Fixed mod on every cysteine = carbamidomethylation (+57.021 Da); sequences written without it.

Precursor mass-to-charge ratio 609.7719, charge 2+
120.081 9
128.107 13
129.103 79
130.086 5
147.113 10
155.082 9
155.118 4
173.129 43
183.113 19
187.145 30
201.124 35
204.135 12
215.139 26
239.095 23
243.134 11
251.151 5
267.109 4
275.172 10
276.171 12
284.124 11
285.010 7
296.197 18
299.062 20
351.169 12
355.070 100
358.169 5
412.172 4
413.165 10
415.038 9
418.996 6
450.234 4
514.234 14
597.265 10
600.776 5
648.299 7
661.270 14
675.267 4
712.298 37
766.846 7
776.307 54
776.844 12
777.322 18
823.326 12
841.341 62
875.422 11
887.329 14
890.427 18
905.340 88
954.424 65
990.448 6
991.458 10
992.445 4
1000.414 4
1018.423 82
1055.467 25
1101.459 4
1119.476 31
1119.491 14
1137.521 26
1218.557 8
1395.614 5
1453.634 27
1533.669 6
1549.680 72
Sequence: VTLEDM[Oxidation]YM[Oxidation]GK 99%
Formula: C51H83N11O19S2; Theoretical neutral mass: 1217.5308 Da; Precursor error: -1.3 ppm; Intensity explained: 50%; Cleavages seen: 8 of 9; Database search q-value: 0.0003; Taxon: Trichoplusia ni; Residues the ladder does not order: E4-D5
Identified fragments:
905.340: y7
1018.423: y8
129.103: y1-H2O
954.424: y8-CH4SO
841.341: y7-CH4SO
173.129: a2
712.298: y6-CH4SO
201.124: b2
1119.476: y9
1055.467: y9-CH4SO
183.113: b2-H2O
296.197: b3-H2O
661.270: y5
887.329: y7-H2O
514.234: y4
351.169: y3
204.135: y2
147.113: y1
130.086: y1-NH3
450.234: y4-CH4SO
1000.414: y8-H2O
1101.459: y9-H2O

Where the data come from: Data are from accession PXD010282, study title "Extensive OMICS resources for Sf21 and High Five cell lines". Organisms in this study: Spodoptera frugiperda and Trichoplusia ni. Sample conditions: strain: High Five; material: cells; extract: tryptic peptides, high pH reversed-phase prefractionated; method: MaxQuant Andromeda peak list, HCD FTMS. The protease here was trypsin. Note that fragments of known charge are reported as if singly charged.